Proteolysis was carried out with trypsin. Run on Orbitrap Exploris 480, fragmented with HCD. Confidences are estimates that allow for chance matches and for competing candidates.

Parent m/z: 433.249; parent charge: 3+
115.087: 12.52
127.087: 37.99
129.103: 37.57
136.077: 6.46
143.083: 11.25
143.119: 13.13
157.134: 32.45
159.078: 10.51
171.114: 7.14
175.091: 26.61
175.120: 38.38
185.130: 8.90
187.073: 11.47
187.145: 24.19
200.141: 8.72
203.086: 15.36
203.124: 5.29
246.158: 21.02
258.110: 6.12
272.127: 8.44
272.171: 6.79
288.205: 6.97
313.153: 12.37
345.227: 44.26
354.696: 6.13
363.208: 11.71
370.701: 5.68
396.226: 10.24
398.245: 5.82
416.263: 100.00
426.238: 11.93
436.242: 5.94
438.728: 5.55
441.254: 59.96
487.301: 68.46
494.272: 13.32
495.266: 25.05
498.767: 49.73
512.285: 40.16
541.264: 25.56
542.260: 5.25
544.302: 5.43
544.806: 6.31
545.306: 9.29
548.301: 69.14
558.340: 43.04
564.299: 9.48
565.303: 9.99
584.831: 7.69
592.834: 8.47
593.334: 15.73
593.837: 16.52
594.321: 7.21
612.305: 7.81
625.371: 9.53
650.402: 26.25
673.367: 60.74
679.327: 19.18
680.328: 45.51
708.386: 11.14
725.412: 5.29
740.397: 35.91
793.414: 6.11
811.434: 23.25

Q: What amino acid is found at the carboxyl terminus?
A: R, that is, arginine.

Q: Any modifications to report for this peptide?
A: Negative.

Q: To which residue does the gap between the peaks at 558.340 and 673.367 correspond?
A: gap=115.027; residue=aspartate (D); residue mass=115.027

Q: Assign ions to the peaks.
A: 175.120 (y1 +R) | 246.158 (y2 +A) | 345.227 (y3 +V) | 416.263 (y4 +A) | 487.301 (y5 +A) | 558.340 (y6 +A) | 673.367 (y7 +D) | 200.141 (b2 +KA) | 512.285 (b6) | 625.371 (b7 +I) | 740.397 (b8 +D) | 370.701 (b8 2+) | 811.434 (b9 +A) | 494.272 (b6-H2O) | 258.110 (int DAA) | 313.153 (int PGTG) | 426.238 (int PGTGI) | 541.264 (int PGTGID)

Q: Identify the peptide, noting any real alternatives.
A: KAPGTGIDAAAVAR
Chance of being right: 99%

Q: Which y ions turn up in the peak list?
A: y1, y2, y3, y4, y5, y6 and y7.